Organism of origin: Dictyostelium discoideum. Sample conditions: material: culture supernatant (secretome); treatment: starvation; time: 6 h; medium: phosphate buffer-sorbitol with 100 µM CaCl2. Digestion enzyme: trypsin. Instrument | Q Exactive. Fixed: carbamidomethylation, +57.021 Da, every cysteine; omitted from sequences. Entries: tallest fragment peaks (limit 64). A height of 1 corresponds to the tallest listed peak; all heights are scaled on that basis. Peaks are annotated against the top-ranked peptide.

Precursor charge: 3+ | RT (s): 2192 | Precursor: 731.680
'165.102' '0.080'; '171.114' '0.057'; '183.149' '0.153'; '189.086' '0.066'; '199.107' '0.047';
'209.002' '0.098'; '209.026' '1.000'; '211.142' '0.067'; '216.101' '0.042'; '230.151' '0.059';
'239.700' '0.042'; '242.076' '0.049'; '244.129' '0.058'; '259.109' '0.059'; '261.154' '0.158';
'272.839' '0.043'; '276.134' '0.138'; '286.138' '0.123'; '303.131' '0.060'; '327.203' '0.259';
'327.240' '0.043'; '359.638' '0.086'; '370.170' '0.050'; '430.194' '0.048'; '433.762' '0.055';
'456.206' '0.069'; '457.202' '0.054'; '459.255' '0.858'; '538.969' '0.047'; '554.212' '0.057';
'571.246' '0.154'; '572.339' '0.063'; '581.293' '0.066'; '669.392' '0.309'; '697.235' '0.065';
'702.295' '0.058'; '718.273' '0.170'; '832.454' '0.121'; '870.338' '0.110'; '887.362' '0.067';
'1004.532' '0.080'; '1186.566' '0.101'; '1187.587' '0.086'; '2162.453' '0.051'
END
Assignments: {"y(2) +KN": 261.154, "y(4) +PT": 459.255, "y(5) +I": 572.339, "y(6) +P": 669.392, "y(7) +Y": 832.454, "y(9) +AT": 1004.532, "b(5)": 571.246, "b(8) +CGV": 887.362, "y(2)-NH3": 244.129, "b(8)-NH3": 870.338, "int. SSQ": 303.131, "int. PTK": 327.203, "int. DNNL": 457.202}
Sequence: NDNNLCGVSSQATYPIPTKN (confidence 0.90)
Modified residues: only the fixed ones
Explained intensity: 43%
Bond coverage: 8 of 19
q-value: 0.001
From protein: Counting factor associated protein D (cfaD, Q54TR1)
Residues: 512-531
Protein's organism: Dictyostelium discoideum
Precursor neutral mass: 2192.018 Da
Residues the ladder does not order: N1-L5, C6-V8, S9-Q11, A12-T13, P17-T18, K19-N20